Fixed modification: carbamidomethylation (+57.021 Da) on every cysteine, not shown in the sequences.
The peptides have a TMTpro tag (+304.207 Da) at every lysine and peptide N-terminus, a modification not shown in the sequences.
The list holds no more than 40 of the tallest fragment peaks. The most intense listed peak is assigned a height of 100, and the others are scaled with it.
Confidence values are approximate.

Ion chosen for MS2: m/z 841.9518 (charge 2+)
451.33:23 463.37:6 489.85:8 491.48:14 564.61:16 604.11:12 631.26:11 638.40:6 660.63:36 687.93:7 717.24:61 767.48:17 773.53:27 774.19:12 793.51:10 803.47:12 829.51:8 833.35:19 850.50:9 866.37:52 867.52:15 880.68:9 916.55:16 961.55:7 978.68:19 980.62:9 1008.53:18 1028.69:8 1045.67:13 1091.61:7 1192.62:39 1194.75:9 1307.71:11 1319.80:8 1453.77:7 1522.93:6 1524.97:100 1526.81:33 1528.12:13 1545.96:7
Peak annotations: {"a_1": 463.37, "b_1": 491.48, "b_2": 638.40, "b_3": 767.48, "y_6": 803.47, "b_4": 880.68, "y_7": 916.55, "a_5": 980.62, "b_5": 1008.53, "y_8-NH3": 1028.69, "y_8": 1045.67, "y_9": 1192.62, "b_6": 1194.75, "b_7": 1307.71}
What it could be:
  WFEIQWISNR (confidence 0.99)
PTMs: only the fixed ones
Precursor error: -0.6 ppm
Backbone bonds with an ion: 7 of 9
From protein: Peripherin-2 (Prph2, P15499)
Peptide ends: one end was not made by the enzyme
Order not fixed by the main ion series: S8-R10

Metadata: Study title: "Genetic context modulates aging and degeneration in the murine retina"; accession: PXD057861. Species of origin: Mus musculus. The protein sample was treated with trypsin for digestion. Tandem mass spectra were obtained on Orbitrap Eclipse by means of CID fragmentation. The fragment scans are low resolution (about ±0.5 m/z).